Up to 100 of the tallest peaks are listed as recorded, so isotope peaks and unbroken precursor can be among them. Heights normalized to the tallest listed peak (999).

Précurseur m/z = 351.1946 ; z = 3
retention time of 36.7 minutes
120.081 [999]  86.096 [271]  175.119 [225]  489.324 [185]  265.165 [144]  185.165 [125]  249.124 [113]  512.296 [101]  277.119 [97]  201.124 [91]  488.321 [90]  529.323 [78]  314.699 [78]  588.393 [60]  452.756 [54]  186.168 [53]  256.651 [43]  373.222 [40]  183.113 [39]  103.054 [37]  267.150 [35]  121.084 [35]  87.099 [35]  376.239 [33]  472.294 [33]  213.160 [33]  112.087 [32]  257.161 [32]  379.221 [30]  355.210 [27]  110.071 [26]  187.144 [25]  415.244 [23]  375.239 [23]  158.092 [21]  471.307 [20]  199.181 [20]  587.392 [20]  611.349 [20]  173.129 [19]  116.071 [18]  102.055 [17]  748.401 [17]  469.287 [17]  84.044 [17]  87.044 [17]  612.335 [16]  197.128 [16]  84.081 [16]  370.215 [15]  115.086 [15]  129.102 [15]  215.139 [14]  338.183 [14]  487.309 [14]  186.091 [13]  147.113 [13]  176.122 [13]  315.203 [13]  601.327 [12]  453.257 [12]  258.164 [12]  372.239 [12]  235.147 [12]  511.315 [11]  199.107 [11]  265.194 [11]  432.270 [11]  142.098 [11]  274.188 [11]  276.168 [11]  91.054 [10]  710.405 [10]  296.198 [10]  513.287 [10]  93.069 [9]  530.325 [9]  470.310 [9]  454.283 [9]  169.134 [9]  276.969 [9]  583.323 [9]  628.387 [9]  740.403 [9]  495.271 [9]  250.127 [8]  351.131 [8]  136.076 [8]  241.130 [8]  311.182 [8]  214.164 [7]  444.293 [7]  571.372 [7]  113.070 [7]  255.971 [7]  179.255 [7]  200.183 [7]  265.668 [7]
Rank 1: FFEVPTRR
Estimated confidence: 0.99
Modifications: none
Molecular formula: C49H74N14O12
Monoisotopic mass: 1050.5611 Da
Precursor mass error: +0.9 ppm
Bonds covered: 6 of 7
Species: Toxoplasma gondii
Measured neutral mass: 1050.562 Da
Stretches of unproven order: T6-R7
Ions assigned:
ion	m/z
immonium F	120.081
y1	175.119
y4(2+)	265.165
internal FE-CO	249.124
y4-NH3	512.296
internal FE	277.119
y4	529.323
y5(2+)	314.699
y7(2+)	452.756
y4-NH3(2+)	256.651
a2	267.150
immonium F+i	121.084
immonium R-NH3	112.087
y6(2+)	379.221
internal PTR	355.210
y3-NH3	415.244
y1-NH3	158.092
immonium E	102.055
immonium E-H2O	84.044
internal VP	197.128
y6-H2O(2+)	370.215
y1+i	176.122
y5(2+)+i	315.203
y7(2+)+i	453.257
y4-H2O	511.315
internal PT	199.107
y3	432.270
y4+i	530.325
internal VPTR	454.283
internal VP-CO	169.134
y5	628.387
y6-NH3	740.403
internal FE-CO+i	250.127
y4(2+)+i	265.668

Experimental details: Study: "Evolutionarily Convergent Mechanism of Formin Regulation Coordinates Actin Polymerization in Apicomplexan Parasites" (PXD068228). Sample organism: Toxoplasma gondii ME49. Experimental condition: strain: ME49; extract: in-gel tryptic digest. Proteolysis: trypsin. Run on Orbitrap Eclipse.